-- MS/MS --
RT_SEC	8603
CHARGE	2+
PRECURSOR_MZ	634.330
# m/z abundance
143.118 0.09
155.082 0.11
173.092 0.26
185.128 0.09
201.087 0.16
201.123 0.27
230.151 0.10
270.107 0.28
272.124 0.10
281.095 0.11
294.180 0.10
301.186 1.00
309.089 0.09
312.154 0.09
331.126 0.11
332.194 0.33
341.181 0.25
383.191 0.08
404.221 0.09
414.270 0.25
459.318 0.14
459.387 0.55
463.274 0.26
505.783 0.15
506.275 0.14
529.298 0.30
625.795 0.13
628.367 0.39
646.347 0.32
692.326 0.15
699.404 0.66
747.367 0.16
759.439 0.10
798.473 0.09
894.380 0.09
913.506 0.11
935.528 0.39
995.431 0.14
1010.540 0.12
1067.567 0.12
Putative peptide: AEGPDVAVDLPKG
Match probability: 0.99
Other possibilities: nothing close
PTMs: none
Elemental formula: C55H90N14O20
Backbone bonds with an ion: 9 of 12
Protein: Neuroblast differentiation-associated protein AHNAK (AHNAK, Q09666)
Protein positions: 3489-3501
Fragment annotation: 301.19 [y3+]; 414.27 [y4+]; 529.30 [y5+]; 628.37 [y6+]; 699.40 [y7+]; 798.47 [y8+]; 913.51 [y9+]; 1010.54 [y10+]; 505.78 [y10++]; 1067.57 [y11+]; 201.09 [b2+]; 173.09 [a2+]; 155.08 [int GP]; 270.11 [int GPD]; 312.15 [int PDV]; 383.19 [int PDVA]

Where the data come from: The biological source of the sample is Homo sapiens. Sample conditions: strain: U2OS; material: whole cell lysate; method: SILAC (light vs heavy arginine), Q Exactive Top10 DDA. The data were collected using HCD fragmentation.